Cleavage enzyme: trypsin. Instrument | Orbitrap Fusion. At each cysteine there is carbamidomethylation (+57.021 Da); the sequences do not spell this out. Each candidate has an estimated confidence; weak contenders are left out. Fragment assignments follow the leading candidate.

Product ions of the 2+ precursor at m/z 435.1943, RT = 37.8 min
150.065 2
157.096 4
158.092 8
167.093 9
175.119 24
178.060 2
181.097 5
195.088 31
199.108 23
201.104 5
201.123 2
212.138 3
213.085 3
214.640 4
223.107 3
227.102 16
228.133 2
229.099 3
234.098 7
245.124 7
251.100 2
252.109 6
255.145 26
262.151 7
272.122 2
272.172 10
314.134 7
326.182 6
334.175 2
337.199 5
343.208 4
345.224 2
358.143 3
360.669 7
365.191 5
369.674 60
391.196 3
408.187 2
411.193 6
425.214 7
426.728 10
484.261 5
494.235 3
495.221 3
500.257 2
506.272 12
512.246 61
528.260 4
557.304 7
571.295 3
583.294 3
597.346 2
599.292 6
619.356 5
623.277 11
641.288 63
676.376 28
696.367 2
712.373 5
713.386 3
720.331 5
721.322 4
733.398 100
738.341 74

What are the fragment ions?
158.09,y1-NH3
175.12,y1
199.11,internal PE-CO
201.10,a2
223.11,internal SY-CO
227.10,internal PE
229.10,b2
245.12,y2-NH3
251.10,internal SY
262.15,y2
314.13,internal PES
358.14,b3
360.67,y6-H2O++
369.67,y6++
408.19,y3-NH3
425.21,y3
494.24,y4-H2O
495.22,y4-NH3
512.25,y4
623.28,y5-H2O
641.29,y5
720.33,y6-H2O
738.34,y6

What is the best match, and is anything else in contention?
MPESYSR
Estimated probability: 99%
Likely also present: HGGLYAPR (2+, m/z 435.73): b2 195.09, b3 252.11, y2 272.17, y3 343.21, b4 365.19, y4 506.27, b5 528.26, b6 599.29, y5 619.36, y6 676.38, y7 733.40